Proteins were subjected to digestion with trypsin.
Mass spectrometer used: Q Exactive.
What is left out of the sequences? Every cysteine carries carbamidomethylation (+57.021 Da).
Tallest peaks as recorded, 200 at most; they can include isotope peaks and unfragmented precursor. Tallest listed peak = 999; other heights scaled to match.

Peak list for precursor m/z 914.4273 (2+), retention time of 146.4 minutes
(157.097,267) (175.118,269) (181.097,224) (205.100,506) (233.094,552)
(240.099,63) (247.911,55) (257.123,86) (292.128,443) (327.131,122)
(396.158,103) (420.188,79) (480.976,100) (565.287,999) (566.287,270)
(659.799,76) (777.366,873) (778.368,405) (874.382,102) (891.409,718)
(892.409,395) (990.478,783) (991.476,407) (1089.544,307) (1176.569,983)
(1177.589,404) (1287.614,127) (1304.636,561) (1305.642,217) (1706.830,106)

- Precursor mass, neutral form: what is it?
  From (m/z − 1.00728) × 2 we get 1826.840 Da.

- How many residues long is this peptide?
  It contains 15 residues.

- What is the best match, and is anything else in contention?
  1. TMYQQSVVNPDGFWR - 99%

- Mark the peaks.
  - y1, 175.118
- a2, 205.100
- b2, 233.094
- int QQ, 257.123
- int YQ, 292.128
- int NPD, 327.131
- b3, 396.158
- int YQQ, 420.188
- y4, 565.287
- y4 iso1, 566.287
- y6, 777.366
- y6 iso1, 778.368
- y7-NH3, 874.382
- y7, 891.409
- y7 iso1, 892.409
- y8, 990.478
- y8 iso1, 991.476
- y9, 1089.544
- y10, 1176.569
- y11-NH3, 1287.614
- y11, 1304.636
- y11 iso1, 1305.642